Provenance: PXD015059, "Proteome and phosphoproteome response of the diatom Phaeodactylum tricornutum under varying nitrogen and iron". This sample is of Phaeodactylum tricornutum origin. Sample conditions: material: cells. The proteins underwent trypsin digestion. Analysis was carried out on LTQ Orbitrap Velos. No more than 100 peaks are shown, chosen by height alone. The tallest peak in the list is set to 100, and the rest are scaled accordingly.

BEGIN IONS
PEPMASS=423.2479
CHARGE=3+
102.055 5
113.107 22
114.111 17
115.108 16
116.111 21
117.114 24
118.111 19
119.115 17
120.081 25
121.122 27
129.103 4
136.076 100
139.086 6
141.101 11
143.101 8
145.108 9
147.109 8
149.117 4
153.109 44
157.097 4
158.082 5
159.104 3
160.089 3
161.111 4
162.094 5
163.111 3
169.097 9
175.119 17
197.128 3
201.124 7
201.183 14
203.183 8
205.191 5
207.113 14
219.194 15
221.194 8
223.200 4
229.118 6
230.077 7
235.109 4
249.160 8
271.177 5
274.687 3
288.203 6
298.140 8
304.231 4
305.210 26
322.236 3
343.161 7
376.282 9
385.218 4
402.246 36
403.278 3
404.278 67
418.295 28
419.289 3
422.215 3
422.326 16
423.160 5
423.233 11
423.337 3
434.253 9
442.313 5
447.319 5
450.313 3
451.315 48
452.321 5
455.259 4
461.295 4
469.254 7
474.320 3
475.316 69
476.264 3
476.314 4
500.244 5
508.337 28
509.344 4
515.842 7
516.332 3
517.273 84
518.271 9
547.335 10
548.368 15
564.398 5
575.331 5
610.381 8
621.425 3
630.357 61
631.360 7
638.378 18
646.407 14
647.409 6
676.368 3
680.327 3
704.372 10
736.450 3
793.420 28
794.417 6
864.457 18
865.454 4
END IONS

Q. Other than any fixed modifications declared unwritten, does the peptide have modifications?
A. Yes. To be listed: an iTRAQ 8-plex tag on the N-terminus.

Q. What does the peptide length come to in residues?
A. It has 8 residues.

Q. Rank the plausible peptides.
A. [+304.2054]-VAYIDNIR 99%

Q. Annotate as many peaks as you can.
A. 113.107 = tag reporter; 114.111 = tag reporter; 115.108 = tag reporter; 116.111 = tag reporter; 117.114 = tag reporter; 118.111 = tag reporter; 119.115 = tag reporter; 121.122 = tag reporter; 136.076 = imm(Y); 175.119 = y1; 201.124 = internal-ID-CO; 207.113 = internal-AY-CO; 229.118 = internal-ID; 230.077 = internal-DN; 235.109 = internal-AY; 271.177 = y2-NH3; 288.203 = y2; 305.210 = cleaved tag; 343.161 = internal-IDN; 376.282 = a1; 385.218 = y3-NH3; 402.246 = y3; 404.278 = b1; 447.319 = a2; 475.316 = b2; 500.244 = y4-NH3; 517.273 = y4; 610.381 = a3; 630.357 = y5; 631.360 = y5 M+1; 638.378 = b3; 793.420 = y6; 794.417 = y6 M+1; 864.457 = y7; 865.454 = y7 M+1

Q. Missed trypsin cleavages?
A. None.